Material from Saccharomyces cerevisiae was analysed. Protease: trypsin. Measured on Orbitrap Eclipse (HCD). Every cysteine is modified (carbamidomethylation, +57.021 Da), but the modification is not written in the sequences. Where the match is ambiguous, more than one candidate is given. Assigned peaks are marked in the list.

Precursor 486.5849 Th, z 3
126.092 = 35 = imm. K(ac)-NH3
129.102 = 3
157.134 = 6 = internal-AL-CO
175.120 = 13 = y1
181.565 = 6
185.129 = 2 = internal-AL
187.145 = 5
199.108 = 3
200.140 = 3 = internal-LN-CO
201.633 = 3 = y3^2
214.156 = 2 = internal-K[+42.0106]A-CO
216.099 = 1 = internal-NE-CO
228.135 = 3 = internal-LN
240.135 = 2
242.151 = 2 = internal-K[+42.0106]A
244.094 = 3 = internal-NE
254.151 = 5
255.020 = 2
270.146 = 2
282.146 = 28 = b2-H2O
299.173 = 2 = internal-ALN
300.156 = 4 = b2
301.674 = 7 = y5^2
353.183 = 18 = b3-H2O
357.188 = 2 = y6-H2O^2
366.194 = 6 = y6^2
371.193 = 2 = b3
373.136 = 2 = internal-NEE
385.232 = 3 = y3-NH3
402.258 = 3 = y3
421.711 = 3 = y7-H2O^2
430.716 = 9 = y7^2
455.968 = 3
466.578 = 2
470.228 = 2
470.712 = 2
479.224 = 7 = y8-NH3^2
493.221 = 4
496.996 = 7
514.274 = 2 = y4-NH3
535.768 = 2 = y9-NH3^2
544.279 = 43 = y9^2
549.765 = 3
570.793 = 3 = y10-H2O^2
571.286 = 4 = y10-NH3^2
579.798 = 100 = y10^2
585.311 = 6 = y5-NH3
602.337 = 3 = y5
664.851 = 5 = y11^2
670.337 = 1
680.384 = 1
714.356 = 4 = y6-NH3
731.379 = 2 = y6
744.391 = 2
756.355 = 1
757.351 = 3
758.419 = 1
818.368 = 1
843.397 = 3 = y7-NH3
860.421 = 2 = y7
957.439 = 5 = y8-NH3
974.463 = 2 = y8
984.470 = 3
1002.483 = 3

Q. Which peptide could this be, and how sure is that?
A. EK[+42.0106]ALNEEAEARR
How sure: 99%

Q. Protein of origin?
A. Large ribosomal subunit protein eL19A (RPL19A, P0CX82), residues 152 to 163.